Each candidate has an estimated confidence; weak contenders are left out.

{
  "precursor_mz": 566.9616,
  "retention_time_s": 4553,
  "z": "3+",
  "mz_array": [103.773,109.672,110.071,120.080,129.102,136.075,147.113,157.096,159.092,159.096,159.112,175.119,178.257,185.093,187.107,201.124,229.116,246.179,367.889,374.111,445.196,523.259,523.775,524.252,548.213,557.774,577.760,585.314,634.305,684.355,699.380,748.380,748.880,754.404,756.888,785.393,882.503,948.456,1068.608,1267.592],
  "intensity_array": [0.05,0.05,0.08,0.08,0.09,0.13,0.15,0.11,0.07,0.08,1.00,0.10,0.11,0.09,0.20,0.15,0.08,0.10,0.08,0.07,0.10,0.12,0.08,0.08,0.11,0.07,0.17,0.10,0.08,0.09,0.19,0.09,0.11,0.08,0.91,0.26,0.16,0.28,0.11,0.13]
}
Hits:
1. SVDLDTWKEEHLVK	very high
Mods: none | Chemical formula: C76H119N19O25 | Monoisotopic mass: 1697.8625 Da | Mass error: +0.3 ppm | Matched intensity: 59% | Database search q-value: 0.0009 | Measured neutral mass: 1697.863 Da
What each peak is: 159.112 is a2, 756.888 is y12^2, 187.107 is b2, 699.380 is y11^2, 882.503 is y7, 147.113 is y1, 201.124 is DL-28 internal, 748.880 is y12-17^2 isotope, 246.179 is y2, 445.196 is DLDT internal, 585.314 is y9^2, 748.380 is y12-17^2, 129.102 is y1-18, 754.404 is y6, 229.116 is DL internal, 110.071 is imm H, 159.092 is imm W

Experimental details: Sample conditions: organism: Saccharomyces cerevisiae. enzyme=trypsin. Peptide fragmentation: HCD.